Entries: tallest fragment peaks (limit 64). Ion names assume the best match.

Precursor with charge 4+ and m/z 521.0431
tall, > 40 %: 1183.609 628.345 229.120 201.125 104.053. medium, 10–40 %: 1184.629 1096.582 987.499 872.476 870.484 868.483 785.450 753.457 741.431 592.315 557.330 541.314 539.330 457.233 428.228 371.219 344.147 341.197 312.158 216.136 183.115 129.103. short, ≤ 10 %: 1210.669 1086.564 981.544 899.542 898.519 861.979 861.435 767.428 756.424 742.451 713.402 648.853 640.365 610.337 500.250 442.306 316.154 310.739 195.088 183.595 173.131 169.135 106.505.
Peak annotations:
104.053 → imm M
129.103 → y1-18
195.088 → internal GH
201.125 → a2
216.136 → internal SK
229.120 → b2
312.158 → internal PVD
316.154 → internal DLS
341.197 → y3
344.147 → internal DID
371.219 → y7^2+
428.228 → y4
442.306 → internal LSKL
457.233 → b4
541.314 → y5
592.315 → y11^2+
610.337 → y6-18
628.345 → y6
648.853 → y12^2+
741.431 → y7
756.424 → y14^2+
767.428 → b7-18
785.450 → b7
861.979 → b16-18^2+
870.484 → y16^2+
872.476 → y8
898.519 → b8
987.499 → y9
1086.564 → y10
1183.609 → y11
Sequence: IDIDLSKLPVDMLSLSGHK - very high
Explained intensity: 77%; Bond coverage: 14 of 18; Observed mass: 2080.143 Da

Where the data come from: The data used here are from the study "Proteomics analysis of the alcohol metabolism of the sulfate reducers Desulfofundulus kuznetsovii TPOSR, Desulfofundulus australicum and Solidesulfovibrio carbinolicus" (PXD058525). Conditions of this sample: material: cells; genotype: wild type; treatment: electron donor: methanol; dose: 20 mM; medium: sulfate basal medium with cobalt and vitamin B12; time: mid-exponential phase. Proteins were cut into peptides with trypsin. Fragment spectra were generated by HCD and measured on Orbitrap Exploris 480.